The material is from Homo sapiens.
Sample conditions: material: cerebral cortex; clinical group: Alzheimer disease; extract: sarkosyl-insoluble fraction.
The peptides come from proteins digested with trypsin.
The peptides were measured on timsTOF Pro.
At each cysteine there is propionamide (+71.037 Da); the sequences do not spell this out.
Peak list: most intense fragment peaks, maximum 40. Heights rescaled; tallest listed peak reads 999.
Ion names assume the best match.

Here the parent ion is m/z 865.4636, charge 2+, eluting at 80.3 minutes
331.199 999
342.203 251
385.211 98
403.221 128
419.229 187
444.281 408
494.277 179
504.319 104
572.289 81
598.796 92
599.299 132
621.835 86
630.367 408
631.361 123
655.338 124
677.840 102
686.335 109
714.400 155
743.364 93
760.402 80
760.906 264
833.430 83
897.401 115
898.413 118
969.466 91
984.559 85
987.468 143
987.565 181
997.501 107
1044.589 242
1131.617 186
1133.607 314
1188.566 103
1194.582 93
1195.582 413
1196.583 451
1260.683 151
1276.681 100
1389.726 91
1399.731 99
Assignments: {"331.199": "y3+", "342.203": "b3+", "444.281": "y4+", "494.277": "y8++", "599.299": "b5+", "621.835": "y11-NH3++", "630.367": "y5+", "686.335": "b6+", "743.364": "b7+", "969.466": "b9-H2O+", "987.468": "b9+", "987.565": "y8+", "1044.589": "y9+", "1131.617": "y10+", "1399.731": "b12+"}
Peptide: VIEEQSGPFIWIPSK
Confidence in the match: 99%
Modified residues: none; Theoretical neutral mass: 1728.9087 Da; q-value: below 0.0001; Protein: Disks large homolog 2 (DLG2, Q15700); Position in protein: 853-867